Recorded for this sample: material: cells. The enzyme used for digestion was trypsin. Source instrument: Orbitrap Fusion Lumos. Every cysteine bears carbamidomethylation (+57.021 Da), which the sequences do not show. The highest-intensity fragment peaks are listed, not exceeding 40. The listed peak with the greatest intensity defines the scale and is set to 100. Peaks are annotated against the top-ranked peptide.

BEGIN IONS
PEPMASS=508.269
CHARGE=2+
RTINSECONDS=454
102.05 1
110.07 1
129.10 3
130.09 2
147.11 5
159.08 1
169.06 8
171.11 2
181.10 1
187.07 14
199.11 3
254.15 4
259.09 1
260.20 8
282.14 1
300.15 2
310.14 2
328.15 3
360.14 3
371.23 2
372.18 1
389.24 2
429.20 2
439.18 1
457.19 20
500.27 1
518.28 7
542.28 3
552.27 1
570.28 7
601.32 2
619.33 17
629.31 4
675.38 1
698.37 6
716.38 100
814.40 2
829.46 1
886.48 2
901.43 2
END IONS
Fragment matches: y6 (716.38) | PTEE internal (457.19) | y5 (619.33) | b2 (187.07) | b2-H2O (169.06) | y2 (260.20) | PTEEI internal (570.28) | y4 (518.28) | y6-H2O (698.37) | y1 (147.11) | TEE internal (360.14) | PT internal (199.11) | PTE internal (328.15) | y1-H2O (129.10) | GL internal (171.11) | y3 (389.24) | PTE-H2O internal (310.14) | y1-NH3 (130.09) | y8 (886.48) | y5-H2O (601.32) | b3 (300.15) | PT-H2O internal (181.10) | y7 (829.46) | a1 (102.05) | a2 (159.08) | y4-H2O (500.27) | EE internal (259.09) | b3-H2O (282.14) | EEI internal (372.18)
Peptide call: EGLPTEEIK
Chance of being right: 99%
Mods: none | Share of listed intensity explained: 91% | Bonds covered: 8 of 8 | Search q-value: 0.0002 | Neutral mass: 1014.523 Da | Order not shown by the fragments: none